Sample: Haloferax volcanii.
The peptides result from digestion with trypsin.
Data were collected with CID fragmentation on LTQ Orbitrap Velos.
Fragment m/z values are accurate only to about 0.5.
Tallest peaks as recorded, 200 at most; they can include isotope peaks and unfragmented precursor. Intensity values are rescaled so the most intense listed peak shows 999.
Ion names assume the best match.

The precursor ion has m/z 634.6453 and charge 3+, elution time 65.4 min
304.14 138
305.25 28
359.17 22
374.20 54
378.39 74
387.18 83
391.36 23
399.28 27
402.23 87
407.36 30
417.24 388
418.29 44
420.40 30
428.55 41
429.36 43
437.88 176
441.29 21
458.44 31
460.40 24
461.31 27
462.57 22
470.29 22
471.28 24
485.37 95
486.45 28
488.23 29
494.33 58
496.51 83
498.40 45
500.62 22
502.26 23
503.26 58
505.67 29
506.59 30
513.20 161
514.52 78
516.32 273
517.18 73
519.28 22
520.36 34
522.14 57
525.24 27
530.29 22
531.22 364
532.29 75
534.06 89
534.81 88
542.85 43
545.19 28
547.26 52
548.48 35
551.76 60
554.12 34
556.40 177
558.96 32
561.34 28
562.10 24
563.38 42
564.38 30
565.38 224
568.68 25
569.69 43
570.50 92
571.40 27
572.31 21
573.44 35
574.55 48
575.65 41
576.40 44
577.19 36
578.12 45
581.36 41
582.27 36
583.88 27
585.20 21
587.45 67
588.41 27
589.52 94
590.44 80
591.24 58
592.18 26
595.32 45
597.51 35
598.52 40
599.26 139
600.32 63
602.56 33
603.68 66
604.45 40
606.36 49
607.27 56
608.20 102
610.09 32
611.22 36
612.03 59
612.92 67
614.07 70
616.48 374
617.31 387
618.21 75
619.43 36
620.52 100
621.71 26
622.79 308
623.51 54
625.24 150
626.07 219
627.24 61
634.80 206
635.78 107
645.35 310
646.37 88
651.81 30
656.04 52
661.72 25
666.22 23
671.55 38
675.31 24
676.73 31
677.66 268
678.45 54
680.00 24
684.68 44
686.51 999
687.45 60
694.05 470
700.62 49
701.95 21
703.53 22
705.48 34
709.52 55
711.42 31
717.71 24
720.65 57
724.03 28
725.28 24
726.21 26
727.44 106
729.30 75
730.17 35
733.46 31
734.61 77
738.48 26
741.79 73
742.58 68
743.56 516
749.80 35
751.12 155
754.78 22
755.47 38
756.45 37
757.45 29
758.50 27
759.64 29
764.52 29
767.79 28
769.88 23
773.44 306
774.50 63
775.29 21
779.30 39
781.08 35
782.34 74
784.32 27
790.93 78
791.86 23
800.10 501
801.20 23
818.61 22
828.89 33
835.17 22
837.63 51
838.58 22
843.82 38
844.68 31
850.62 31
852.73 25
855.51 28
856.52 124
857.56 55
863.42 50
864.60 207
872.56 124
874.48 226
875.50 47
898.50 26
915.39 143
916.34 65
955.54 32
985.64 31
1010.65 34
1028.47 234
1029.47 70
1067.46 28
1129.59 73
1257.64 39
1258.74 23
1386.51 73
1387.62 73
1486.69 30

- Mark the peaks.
  304.14 = y2 +ER, 417.24 = y3 +L, 516.32 = y4 +V, 645.35 = y5 +E, 773.44 = y6 +Q, 387.18 = y6++, 874.48 = y7 +T, 437.88 = y7++, 686.51 = y12++, 751.12 = y13++ +E, 872.56 = y15++ +GW, 402.23 = b4, 531.22 = b5 +E, 729.30 = b7 +PT, 915.39 = b9 +AD, 1028.47 = b10 +I, 1129.59 = b11 +T, 565.38 = b11++, 694.05 = b13++ +QE, 743.56 = b14++ +V, 800.10 = b15++ +L, 864.60 = b16++ +E, 856.52 = y7-H2O, 485.37 = y8-H2O++, 513.20 = b5-H2O, 556.40 = b11-H2O++, 620.52 = b12-H2O++, 418.29 = y3 13C, 517.18 = y4 13C, 532.29 = b5 13C, 646.37 = y5 13C, 730.17 = b7 13C, 774.50 = y6 13C, 857.56 = y7-H2O 13C, 875.50 = y7 13C, 916.34 = b9 13C, 1029.47 = b10 13C

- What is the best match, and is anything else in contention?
  GTGWEPTADITQEVLER (confident, 99%)

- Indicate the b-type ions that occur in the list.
  b4, b5, b7, b9, b10, b11, b13, b14, b15 and b16.